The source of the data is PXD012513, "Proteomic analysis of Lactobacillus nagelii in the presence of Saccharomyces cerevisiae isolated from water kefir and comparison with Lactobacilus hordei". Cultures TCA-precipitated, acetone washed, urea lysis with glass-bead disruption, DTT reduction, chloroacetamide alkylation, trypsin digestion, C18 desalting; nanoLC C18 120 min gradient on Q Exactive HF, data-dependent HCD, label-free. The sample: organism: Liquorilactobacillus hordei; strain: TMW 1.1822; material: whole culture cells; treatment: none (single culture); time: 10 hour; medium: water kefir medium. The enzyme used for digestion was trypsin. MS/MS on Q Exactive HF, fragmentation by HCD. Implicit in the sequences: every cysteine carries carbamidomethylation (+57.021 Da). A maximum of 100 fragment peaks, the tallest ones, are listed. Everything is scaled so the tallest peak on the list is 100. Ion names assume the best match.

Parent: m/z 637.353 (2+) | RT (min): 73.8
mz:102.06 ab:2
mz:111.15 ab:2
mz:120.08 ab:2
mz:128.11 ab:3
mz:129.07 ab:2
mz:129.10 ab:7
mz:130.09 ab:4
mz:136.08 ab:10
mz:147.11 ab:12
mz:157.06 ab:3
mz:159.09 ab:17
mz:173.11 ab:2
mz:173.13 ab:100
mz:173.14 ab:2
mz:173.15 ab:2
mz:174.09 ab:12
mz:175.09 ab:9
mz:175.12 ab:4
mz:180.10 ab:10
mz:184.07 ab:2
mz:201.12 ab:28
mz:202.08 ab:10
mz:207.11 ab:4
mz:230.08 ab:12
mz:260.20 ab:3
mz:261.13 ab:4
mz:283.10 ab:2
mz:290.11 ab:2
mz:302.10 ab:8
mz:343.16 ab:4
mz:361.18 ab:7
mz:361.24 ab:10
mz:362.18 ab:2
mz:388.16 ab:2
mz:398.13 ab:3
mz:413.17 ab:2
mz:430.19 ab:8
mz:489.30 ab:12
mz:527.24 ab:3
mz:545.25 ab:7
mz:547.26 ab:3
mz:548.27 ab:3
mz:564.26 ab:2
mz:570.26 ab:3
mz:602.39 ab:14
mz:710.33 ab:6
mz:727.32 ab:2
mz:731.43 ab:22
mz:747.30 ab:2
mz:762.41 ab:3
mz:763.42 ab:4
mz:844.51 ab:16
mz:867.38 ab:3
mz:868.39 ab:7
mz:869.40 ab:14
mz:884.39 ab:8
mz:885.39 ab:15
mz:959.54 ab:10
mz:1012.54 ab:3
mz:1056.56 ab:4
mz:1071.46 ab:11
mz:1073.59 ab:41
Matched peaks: 102.06: E immonium | 129.10: y(1)-H2O | 130.09: y(1)-NH3 | 147.11: y(1) | 173.13: a(2) | 201.12: b(2) | 202.08: int. ND-CO | 230.08: int. ND | 260.20: y(2) | 343.16: int. IND | 361.24: y(3) | 413.17: b(4)-NH3 | 430.19: b(4) | 489.30: y(4) | 602.39: y(5) | 731.43: y(6) | 844.51: y(7) | 959.54: y(8) | 1056.56: y(9)-NH3 | 1073.59: y(9)
What it could be:
  SINDLEIQTIK (secure)
Mods: none | Chemical formula: C55H96N14O20 | Backbone bonds with an ion: 9 of 10 | Organism: Liquorilactobacillus hordei | Observed mass: 1272.691 Da | Residues the ladder does not order: S1-I2